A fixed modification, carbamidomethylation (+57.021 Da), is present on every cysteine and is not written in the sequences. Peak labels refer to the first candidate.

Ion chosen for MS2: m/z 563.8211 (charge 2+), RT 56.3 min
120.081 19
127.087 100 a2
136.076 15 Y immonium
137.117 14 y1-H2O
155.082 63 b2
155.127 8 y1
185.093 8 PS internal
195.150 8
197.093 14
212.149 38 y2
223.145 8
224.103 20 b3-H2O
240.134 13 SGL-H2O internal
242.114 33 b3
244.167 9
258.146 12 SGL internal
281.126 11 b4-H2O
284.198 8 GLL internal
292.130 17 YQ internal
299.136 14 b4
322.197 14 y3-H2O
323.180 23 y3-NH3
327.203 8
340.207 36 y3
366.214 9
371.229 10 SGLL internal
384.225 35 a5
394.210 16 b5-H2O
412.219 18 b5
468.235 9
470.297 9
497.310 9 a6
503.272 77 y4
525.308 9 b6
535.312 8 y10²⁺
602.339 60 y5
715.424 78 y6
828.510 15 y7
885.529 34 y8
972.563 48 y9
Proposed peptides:
1. GPSGLLVYQGK(+8.01): secure
PTMs: a heavy SILAC label on K11 | Elemental formula: C45[13C]6H83N11[15N]2O15 | Calculated mass: 1125.6274 Da | Error: +0.3 ppm | Cleavages seen: 10 of 10 | Protein match: NADH-cytochrome b5 reductase 3 (CYB5R3, P00387) | Position in protein: 144-154 | Taxon: Homo sapiens | Precursor neutral mass: 1125.628 Da | Residues whose order the peaks leave open: none

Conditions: The sample was taken from Homo sapiens. Recorded for this sample: strain: MKN-45; material: cells; health: stomach cancer; fraction: fraction 7. Protease: trypsin. Instrument = Q Exactive; fragmentation = HCD.